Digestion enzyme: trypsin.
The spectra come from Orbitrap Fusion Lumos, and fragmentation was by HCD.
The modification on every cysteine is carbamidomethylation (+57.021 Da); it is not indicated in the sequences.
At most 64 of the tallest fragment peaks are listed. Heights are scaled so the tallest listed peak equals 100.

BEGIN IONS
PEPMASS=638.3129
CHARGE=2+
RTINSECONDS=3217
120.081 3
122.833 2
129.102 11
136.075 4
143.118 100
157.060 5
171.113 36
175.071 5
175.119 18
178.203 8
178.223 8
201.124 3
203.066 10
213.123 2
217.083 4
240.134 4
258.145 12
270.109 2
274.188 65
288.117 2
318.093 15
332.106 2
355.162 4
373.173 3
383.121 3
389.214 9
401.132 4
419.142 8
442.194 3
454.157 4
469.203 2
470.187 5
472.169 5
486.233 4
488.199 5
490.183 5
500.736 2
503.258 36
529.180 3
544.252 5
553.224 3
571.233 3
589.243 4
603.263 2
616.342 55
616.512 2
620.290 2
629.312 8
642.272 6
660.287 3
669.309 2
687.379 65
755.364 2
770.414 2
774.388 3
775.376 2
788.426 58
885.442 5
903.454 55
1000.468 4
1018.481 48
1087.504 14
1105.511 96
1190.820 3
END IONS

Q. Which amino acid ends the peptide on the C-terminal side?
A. The residue is arginine (R).

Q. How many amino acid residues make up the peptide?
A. Its length is 12 residues.

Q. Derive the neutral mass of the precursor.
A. Taking the proton mass 1.00728 off the m/z and then multiplying by 2 gives 1274.611 Da.

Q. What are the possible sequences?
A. GLSDDTALNDVR
Match probability: 0.99
Other contenders: n/a

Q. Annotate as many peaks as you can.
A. 143.12 -> a2, 171.11 -> b2, 175.07 -> internal-SD-28, 175.12 -> y1, 201.12 -> internal-LS, 203.07 -> internal-SD, 217.08 -> internal-DT, 240.13 -> b3-18, 258.15 -> b3, 270.11 -> internal-DTA-18, 274.19 -> y2, 288.12 -> internal-DTA, 318.09 -> internal-SDD, 332.11 -> internal-DDT, 355.16 -> b4-18, 373.17 -> b4, 389.21 -> y3, 419.14 -> internal-SDDT, 470.19 -> b5-18, 486.23 -> y4-17, 488.20 -> b5, 500.74 -> y9-18(2+), 503.26 -> y4, 544.25 -> y10-18(2+), 571.23 -> b6-18, 589.24 -> b6, 616.34 -> y5, 629.31 -> parent-18(2+), 642.27 -> b7-18, 660.29 -> b7, 687.38 -> y6, 755.36 -> b8-18, 770.41 -> y7-18, 788.43 -> y7, 885.44 -> y8-18, 903.45 -> y8, 1000.47 -> y9-18, 1018.48 -> y9, 1087.50 -> y10-18, 1105.51 -> y10

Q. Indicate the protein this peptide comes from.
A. Vitelline membrane outer layer protein 1 homolog (VMO1, F7HR94), residues 185 to 196 (shared; other genes: 1).

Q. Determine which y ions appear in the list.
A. y1, y2, y3, y4, y5, y6, y7, y8, y9 and y10.